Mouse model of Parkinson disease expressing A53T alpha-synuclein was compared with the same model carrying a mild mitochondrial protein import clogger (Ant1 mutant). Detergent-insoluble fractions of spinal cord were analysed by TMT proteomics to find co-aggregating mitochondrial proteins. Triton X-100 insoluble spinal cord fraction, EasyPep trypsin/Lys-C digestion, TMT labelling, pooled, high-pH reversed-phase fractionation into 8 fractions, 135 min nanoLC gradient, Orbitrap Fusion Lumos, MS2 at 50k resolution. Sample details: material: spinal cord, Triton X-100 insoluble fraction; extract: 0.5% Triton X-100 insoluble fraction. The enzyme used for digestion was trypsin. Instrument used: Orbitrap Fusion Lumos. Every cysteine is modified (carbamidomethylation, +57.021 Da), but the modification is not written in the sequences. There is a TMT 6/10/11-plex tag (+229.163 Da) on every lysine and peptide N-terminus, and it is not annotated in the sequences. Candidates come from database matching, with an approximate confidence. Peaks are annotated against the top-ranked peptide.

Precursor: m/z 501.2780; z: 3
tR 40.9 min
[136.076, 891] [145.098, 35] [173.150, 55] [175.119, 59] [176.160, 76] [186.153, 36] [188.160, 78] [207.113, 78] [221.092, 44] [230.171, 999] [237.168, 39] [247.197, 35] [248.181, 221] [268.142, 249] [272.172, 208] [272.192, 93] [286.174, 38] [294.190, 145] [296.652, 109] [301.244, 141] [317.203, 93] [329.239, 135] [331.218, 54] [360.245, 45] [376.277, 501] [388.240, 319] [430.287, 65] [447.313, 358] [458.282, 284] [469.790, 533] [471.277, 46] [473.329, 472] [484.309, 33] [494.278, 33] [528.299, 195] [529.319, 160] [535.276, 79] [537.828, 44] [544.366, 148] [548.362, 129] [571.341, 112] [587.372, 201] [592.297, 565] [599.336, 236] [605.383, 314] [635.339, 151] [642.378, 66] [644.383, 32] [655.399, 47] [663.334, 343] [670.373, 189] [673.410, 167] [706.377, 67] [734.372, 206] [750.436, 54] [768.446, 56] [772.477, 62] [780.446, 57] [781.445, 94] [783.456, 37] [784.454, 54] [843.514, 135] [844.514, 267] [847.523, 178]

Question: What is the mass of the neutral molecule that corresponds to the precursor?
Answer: 1500.812 Da, where the mass equals 3 times (m/z − 1.00728).

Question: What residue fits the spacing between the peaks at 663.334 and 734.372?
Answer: Gap: 71.038 | Match: alanine (A) | Residue mass: 71.037

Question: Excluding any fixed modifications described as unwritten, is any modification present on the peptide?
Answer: Yes. Modification entry: oxidation on M3.

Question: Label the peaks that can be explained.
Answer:
230.171  tag ion
136.076  imm. Y
592.297  b4
376.277  y1
447.313  y2
663.334  b5
388.240  b2
605.383  y4
599.336  b5-CH4SO
734.372  b6
587.372  y4-H2O
528.299  b4-CH4SO
670.373  b6-CH4SO
635.339  a5
294.190  y4-H2O++
548.362  y3
317.203  b1
535.276  b3
706.377  a6
430.287  y2-NH3
768.446  y5
750.436  y5-H2O
471.277  b3-CH4SO
360.245  a2

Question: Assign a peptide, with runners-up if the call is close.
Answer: SAM(+15.99)GAAYGTAK [0.99]

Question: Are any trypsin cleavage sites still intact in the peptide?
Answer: Zero.